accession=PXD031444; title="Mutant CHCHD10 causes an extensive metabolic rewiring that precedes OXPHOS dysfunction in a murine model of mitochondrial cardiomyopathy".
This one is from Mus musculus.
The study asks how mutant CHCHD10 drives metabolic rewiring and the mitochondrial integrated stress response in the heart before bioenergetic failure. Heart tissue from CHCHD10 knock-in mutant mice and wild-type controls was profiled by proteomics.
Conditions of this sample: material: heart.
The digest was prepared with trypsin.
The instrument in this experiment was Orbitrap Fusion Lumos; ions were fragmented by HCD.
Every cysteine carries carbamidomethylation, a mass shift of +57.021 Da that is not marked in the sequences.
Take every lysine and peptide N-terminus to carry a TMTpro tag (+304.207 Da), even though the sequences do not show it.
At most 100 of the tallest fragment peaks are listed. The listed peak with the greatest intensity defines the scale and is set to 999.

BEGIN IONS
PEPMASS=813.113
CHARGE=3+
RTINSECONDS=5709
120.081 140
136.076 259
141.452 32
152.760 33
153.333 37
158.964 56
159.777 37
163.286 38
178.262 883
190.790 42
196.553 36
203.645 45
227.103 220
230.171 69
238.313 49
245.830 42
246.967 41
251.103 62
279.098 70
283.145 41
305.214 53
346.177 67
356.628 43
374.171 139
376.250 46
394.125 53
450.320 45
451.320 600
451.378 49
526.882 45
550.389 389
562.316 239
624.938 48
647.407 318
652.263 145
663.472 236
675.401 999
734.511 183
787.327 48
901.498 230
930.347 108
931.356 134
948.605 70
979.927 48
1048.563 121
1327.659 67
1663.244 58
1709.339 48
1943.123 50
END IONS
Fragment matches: F immonium at 120.081 | Y immonium at 136.076 | internal PE at 227.103 | internal YD-CO at 251.103 | internal YD at 279.098 | intact tag at 305.214 | internal PEF at 374.171 | b1 at 376.250 | internal DYD at 394.125 | y1 at 451.320 | y2 at 550.389 | b3 at 562.316 | a4 at 647.407 | internal PEFYD at 652.263 | y3 at 663.472 | b4 at 675.401 | y4 at 734.511 | b6 at 901.498 | y6 at 948.605 | b7 at 1048.563
First choice: AEGIPEFYDYDVALVK 99%
Modified residues: only the fixed ones
Monoisotopic mass: 2436.3074 Da
Share of listed intensity explained: 66%
Backbone bonds with an ion: 10 of 15
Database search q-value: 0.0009
Neutral mass: 2436.317 Da